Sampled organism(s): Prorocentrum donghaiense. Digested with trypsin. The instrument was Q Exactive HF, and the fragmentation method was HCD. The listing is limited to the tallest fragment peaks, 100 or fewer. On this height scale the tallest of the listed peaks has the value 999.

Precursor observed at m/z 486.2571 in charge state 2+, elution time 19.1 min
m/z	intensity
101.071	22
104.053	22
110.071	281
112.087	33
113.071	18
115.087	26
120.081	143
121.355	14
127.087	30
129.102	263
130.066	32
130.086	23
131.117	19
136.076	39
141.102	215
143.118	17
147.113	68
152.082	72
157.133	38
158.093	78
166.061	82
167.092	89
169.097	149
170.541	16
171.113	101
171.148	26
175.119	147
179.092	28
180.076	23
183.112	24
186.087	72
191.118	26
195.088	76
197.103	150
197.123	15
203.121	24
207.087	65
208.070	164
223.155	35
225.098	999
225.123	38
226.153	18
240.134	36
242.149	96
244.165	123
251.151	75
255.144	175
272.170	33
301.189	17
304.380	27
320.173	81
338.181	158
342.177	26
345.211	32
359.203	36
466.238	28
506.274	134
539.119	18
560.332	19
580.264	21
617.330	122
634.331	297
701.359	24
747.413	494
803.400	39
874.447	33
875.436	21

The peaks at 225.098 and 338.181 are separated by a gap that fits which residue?
Taking the difference yields 113.083, in agreement with leucine or isoleucine (L/I), residue mass 113.084.

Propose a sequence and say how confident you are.
SHLQFSPR
Confidence in the match: very high

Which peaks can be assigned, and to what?
101.07 [Q immonium], 110.07 [H immonium], 112.09 [R-NH3 immonium], 120.08 [F immonium], 158.09 [y1-NH3], 175.12 [y1], 197.10 [a2], 207.09 [b2-H2O], 223.16 [int(HL-CO)], 225.10 [b2], 242.15 [int(LQ)], 251.15 [int(HL)], 255.14 [y2-NH3], 272.17 [y2], 320.17 [b3-H2O], 338.18 [b3], 342.18 [y3-NH3], 359.20 [y3], 466.24 [b4], 506.27 [y4], 634.33 [y5], 747.41 [y6]

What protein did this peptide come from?
K Homology domain-containing protein (PCOR1329_LOCUS13459, A0ABN9QU85, Prorocentrum cordatum), residues 40 to 47.